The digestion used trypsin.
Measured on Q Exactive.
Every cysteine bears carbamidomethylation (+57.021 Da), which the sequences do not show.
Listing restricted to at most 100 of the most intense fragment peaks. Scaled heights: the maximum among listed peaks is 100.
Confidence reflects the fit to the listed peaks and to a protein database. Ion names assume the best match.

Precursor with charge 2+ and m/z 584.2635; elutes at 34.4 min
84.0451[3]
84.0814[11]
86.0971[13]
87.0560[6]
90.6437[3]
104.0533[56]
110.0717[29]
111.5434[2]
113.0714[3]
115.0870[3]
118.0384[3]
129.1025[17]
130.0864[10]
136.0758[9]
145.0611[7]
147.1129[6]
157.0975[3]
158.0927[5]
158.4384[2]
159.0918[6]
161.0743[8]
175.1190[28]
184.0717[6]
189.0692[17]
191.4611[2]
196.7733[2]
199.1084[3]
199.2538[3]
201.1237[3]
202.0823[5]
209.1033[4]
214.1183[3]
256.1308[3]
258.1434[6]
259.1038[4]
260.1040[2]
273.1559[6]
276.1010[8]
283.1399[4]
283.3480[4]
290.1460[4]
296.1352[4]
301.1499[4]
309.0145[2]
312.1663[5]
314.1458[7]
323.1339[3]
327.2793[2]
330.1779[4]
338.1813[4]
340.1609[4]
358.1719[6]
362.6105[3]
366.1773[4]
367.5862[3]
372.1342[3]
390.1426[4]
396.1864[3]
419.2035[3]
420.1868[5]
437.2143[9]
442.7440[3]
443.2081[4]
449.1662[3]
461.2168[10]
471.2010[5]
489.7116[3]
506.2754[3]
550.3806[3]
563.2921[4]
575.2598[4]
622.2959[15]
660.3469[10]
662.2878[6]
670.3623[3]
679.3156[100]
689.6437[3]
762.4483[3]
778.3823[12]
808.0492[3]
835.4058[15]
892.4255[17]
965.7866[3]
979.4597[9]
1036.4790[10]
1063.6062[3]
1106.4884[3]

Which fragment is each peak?
175.1190 y1 | 290.1460 y2 | 437.2143 y3 | 622.2959 y5 | 679.3156 y6 | 340.1609 y6^2 | 778.3823 y7 | 835.4058 y8 | 892.4255 y9 | 979.4597 y10 | 1036.4790 y11 | 189.0692 b2 | 276.1010 b3 | 390.1426 b5 | 158.0927 y1-17 | 419.2035 y3-18 | 420.1868 y3-17 | 662.2878 y6-17 | 372.1342 b5-18 | 471.2010 b6-18 | 161.0743 a2 | 575.2598 prec-18^2 | 129.1025 int. GV-28 | 145.0611 int. GS | 157.0975 int. GV | 184.0717 int. GSG-18 | 202.0823 int. GSG | 214.1183 int. GGV | 259.1038 int. GSGG | 301.1499 int. SGGV | 84.0451 imm. Q-17 | 104.0533 imm. M

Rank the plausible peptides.
MGSGGVGGQFDR (almost certain, 99%)

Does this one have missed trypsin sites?
No missed sites.

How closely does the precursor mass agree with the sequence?
Calculated m/z: 584.2642; error: -1.2 ppm.

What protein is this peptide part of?
RRM domain-containing protein (hnrnpm, A0A8C4EA80), residues 586 to 597.